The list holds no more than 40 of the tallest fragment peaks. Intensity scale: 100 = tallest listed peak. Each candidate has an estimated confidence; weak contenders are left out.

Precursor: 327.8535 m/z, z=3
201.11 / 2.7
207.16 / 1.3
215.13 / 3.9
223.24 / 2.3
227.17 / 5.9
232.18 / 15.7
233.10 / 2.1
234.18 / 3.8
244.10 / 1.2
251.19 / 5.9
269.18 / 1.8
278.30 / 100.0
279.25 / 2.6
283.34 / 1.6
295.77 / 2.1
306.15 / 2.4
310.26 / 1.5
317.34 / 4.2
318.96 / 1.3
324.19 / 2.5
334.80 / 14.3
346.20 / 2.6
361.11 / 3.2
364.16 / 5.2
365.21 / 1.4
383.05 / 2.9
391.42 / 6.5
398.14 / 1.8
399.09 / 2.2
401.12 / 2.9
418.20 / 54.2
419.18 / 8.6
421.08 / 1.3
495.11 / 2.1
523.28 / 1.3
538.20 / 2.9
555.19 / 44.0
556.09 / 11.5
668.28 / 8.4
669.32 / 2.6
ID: SIIIHGEGR
ID confidence: 99%
Modified residues: none; Molecular formula: C42H72N14O13; Error: -1.7 ppm; Protein: Probable enoyl-CoA hydratase (fadB, P94549); Location: 48-56; Species: Bacillus subtilis; Measured neutral mass: 980.539 Da; Residues the ladder does not order: S1-I2, G8-R9
Peak labels: y5++ (278.30), y4+ (418.20), y5+ (555.19), y2+ (232.18), y6++ (334.80), y5+ isotope (556.09), y4+ isotope (419.18), y6+ (668.28), y7++ (391.42), y2-NH3+ (215.13), y3+ (361.11), y4-NH3+ (401.12), y5-NH3+ (538.20), b2+ (201.11), y6+ isotope (669.32)

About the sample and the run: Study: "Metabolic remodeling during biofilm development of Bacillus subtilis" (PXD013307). The sample material stems from Bacillus subtilis subsp. subtilis NCIB 3610 = ATCC 6051 = DSM 10. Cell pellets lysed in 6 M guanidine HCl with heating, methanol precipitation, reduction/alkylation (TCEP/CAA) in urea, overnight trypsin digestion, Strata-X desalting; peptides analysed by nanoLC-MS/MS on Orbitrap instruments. Conditions of this sample: strain: NCIB 3610; material: pellicle biofilm cells; time: 28 h. Enzyme used for proteolysis: trypsin. How were the ions fragmented? By HCD. Low-resolution MS/MS; allow 0.5 m/z on fragment masses.